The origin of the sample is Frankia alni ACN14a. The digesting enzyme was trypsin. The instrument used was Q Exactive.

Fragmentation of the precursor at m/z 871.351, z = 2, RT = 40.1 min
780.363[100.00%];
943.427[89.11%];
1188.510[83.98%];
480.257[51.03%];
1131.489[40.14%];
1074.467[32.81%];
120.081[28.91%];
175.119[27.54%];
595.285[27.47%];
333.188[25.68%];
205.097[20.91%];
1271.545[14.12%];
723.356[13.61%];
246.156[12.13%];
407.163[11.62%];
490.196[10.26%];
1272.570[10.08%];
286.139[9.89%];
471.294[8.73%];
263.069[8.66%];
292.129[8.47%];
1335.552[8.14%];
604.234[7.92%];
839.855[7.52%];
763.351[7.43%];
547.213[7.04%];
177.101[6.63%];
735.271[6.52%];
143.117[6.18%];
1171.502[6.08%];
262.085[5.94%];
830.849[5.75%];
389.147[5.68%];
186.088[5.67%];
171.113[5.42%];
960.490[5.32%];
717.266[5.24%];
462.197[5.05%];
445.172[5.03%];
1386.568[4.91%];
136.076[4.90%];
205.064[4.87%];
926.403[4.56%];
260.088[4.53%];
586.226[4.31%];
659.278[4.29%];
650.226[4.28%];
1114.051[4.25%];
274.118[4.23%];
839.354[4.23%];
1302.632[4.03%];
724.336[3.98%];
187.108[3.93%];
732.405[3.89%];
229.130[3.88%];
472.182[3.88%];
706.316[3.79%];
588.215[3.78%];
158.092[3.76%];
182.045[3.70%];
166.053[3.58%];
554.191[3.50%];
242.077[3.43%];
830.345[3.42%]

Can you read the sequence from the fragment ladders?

A neutral mass of 1740.687 Da follows from the precursor at m/z 871.351 with charge 2+.

y ions read from the C-terminal end; the starting point is water plus a proton (19.018):
y1 175.119: +156.101 = R
y2 246.156: +71.037 = A
y3 333.188: +87.032 = S
y4 480.257: +147.069 = F
y5 595.285: +115.028 = D
y7 780.363: +185.078 = a gap that fits A + N, or G + Q (order open)
y8 943.427: +163.064 = Y
y9 1074.467: +131.040 = M
y10 1131.489: +57.022 = G
y11 1188.510: +57.021 = G
y12 1335.552: +147.042 = M(+15.99)
Intact peptide (MH+) less the final y ion: 406.14 = unidentified residues

b ladder (N-terminus first), start = proton (1.007):
b2 205.097: +204.090 = a gap that fits F + G (order open)
b3 292.129: +87.032 = S
b5 554.191: +262.062 = a gap that fits D + M(+15.99), or M + M (order open)

Across the two ladders, b 292.129 to the complement of y 1335.552: 115.02 = D

That gives <204.090>SDM(+15.99)GGMY<185.078>DFSAR; these steps do not settle the rest.

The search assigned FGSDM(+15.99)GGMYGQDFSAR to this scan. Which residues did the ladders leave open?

FG weighs 204.090, for the gap of 204.090.
GQ weighs 185.080, for the gap of 185.078.
Its calculated mass is 1740.687 Da, and the precursor gives 1740.687.

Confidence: confident, 99%
Peaks accounted for:
ion	m/z
y1	175.119
y2	246.156
y3	333.188
y4	480.257
y5	595.285
y7	780.363
y8	943.427
y9	1074.467
y10	1131.489
y11	1188.510
y12	1335.552
b2	205.097
b3	292.129
b5	554.191
y1-NH3	158.092
y2-NH3	229.130
y6-NH3	706.316
y8-NH3	926.403
y12-CH4SO	1271.545
y13-CH4SO	1386.568
b3-H2O	274.118
b4-H2O	389.147
b5-CH4SO	490.196
b6-CH4SO	547.213
b7-CH4SO	604.234
b7-H2O	650.226
a2	177.101
prec-CH4SO++	839.354
GQ internal	186.088
M(+15.99)G internal	205.064
GSD-H2O internal	242.077
GSD internal	260.088
M(+15.99)GG internal	262.085
DM(+15.99) internal	263.069
immonium F	120.081
immonium Y	136.076
prec-CH4SO++ iso1	839.855